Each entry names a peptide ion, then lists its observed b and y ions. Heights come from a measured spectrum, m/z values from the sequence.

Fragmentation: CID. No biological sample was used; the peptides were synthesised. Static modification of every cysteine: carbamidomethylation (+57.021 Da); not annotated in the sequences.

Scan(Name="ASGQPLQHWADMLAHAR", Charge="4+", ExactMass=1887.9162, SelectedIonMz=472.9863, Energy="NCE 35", mz=np.array([152.089,159.076,175.119,192.111,216.098,227.630,233.464,246.156,284.172,295.485,344.156,349.692,357.512,383.215,403.198,407.205,410.209,441.209,442.724,445.884,454.252,483.579,515.930,535.764,548.596,554.293,558.616,567.336,572.275,596.281,604.293,661.801,668.322,682.352,698.377,718.343,724.864,753.862,773.391,813.404,819.411,822.391,837.420,884.441,1070.520]), intensity=np.array([1,5,1,1,1,1,2,2,1,1,6,6,1,2,2,1,1,1,1,1,6,1,100,1,1,1,2,1,5,3,5,1,2,1,1,1,1,1,21,1,1,1,1,1,1]), label=["y4+++","b2","y1","y3++","b3","y4++","y6+++","y2","y5++","y8+++","b4","y6++","y9+++","y3","y10+++","y7++","b8++","b5","y8++","y11+++","y4","y12+++","y13+++","y9++","b15+++","b6","y14+++","y5","b16+++","b11++","y10++","b12++","y11++","b7","y6","b13++","y12++","b14++","y13++","y7","b8","b15++","y14++","y8","y9"])

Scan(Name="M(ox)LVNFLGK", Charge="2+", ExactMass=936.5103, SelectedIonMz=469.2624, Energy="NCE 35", mz=np.array([147.113,204.134,261.127,289.668,317.218,339.203,360.195,464.287,474.238,578.330,621.307,677.398,734.391,790.482,791.412]), intensity=np.array([1,15,28,1,6,2,30,6,1,55,4,100,10,9,4]), label=["y1","y2","b2","y5++","y3","y6++","b3","y4","b4","y5","b5","y6","b6","y7","b7"])

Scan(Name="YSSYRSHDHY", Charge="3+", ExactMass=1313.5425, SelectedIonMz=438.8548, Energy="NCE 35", mz=np.array([160.074,182.081,217.587,251.103,286.117,319.140,329.153,329.633,338.135,372.669,407.683,434.167,489.215,498.712,501.198,532.731,567.242,571.226,576.247,657.299,658.258,744.331,996.417]), intensity=np.array([1,3,1,9,1,4,1,1,1,4,6,3,13,7,2,100,28,1,61,1,1,1,1]), label=["y2++","y1","y3++","b2","y4++","y2","b5++","y5++","b3","b6++","y6++","y3","y7++","b8++","b4","y8++","b9++","y4","y9++","b5","y5","b6","b8"])

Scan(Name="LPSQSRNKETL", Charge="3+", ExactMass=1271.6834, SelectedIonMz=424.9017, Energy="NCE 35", mz=np.array([132.102,211.144,233.150,245.647,298.176,335.188,362.192,380.719,426.235,456.257,488.265,490.287,513.267,520.778,531.781,571.302,580.307,604.330,760.431,783.411,847.463,911.506,975.522,1062.554]), intensity=np.array([1,9,1,1,1,1,2,1,1,1,2,1,1,3,38,6,100,1,1,1,1,1,1,1]), label=["y1","b2","y2","y4++","b3","b6++","y3","y6++","b4","b8++","y8++","y4","b5","b9++","y9++","b10++","y10++","y5","y6","b7","y7","b8","y8","y9"])